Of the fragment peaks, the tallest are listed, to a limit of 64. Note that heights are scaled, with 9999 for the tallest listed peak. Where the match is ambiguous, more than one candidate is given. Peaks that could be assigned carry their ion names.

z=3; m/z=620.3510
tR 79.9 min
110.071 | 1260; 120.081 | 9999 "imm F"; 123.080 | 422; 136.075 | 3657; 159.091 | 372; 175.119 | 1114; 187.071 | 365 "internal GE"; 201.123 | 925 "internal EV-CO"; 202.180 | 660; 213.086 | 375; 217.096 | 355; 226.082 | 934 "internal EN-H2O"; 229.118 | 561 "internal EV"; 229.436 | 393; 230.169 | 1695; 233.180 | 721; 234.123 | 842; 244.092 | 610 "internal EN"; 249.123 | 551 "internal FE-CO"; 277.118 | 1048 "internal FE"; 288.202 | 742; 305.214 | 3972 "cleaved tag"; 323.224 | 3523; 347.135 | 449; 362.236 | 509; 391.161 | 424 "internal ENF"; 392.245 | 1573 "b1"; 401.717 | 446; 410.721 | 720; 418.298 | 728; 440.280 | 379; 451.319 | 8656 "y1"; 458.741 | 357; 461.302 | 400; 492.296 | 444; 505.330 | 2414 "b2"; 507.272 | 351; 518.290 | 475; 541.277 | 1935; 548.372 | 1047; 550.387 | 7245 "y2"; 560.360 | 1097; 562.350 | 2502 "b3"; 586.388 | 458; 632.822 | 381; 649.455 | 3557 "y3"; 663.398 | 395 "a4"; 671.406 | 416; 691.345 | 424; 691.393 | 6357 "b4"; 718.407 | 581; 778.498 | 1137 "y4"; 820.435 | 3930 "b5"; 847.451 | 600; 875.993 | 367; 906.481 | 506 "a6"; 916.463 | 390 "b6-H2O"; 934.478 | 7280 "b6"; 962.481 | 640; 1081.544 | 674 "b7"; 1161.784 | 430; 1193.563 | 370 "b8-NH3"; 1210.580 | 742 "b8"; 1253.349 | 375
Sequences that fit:
1) (+304.21)-SLGEENFEVVK(+304.21) [99%]
Mods: a TMTpro tag on the N-terminus and a TMTpro tag on K11 | Mass error: -1.2 ppm | Bond coverage: 10 of 10 | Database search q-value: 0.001 | From protein: Matrilin-2 (MATN2, O00339) | Taxon: Homo sapiens | Order not fixed by the main ion series: none

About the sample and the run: The sample was sourced from Homo sapiens. Proteins were proteolysed with trypsin. Spectra were recorded on Orbitrap Exploris 480 using HCD fragmentation.